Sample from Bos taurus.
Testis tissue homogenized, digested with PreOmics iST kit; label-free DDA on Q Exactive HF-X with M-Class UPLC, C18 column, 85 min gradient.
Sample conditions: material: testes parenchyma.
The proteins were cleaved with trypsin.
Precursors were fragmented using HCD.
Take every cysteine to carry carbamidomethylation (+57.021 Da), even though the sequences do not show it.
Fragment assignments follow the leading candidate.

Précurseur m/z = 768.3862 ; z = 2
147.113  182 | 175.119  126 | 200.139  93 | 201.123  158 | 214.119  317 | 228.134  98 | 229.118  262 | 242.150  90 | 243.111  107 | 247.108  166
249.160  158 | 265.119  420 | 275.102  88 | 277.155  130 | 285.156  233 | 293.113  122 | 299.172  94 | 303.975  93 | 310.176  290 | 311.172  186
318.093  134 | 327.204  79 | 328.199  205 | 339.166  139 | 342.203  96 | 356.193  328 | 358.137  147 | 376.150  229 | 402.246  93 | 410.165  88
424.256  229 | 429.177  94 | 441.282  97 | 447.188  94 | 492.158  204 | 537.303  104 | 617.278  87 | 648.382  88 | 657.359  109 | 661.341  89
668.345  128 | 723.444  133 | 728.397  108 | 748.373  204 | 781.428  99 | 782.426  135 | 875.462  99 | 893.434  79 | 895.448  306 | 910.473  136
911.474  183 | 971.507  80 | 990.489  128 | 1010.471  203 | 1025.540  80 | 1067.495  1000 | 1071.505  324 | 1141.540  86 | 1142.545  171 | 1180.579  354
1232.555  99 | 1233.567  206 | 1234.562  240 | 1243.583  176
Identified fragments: 175.119 y1 +R; 402.246 y3 +NL; 661.341 y5 +CV; 748.373 y6 +S; 895.448 y7 +F; 1010.471 y8 +D; 1067.495 y9 +G; 1180.579 y10 +L; 285.156 b3 +LGN; 356.193 b4 +A; 339.166 b4-NH3; 328.199 a4; 242.150 int. ALG; 243.111 int. GNA; 299.172 int. NAL; 327.204 int. VNL
Shortlist:
1) LGNALGDFSCVNLR (0.99)
Elemental formula: C65H106N20O21S; Calculated mass: 1534.7562 Da; Intensity explained: 33%; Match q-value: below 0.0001; Source protein: F-box/WD repeat-containing protein 8 (FBXW8, E1BGE6); Residues: 429-442; Taxon: Bos taurus; Neutral mass: 1534.758 Da; Stretches of unproven order: L1-N3, C10-V11, N12-L13
Probably co-isolated: EYTACELMNIYK/2 at m/z 767.85, with 147.113 y1; 293.113 b2; 310.176 y2; 537.303 y4; 668.345 y5; 781.428 y6; 910.473 y7; 1141.540 y9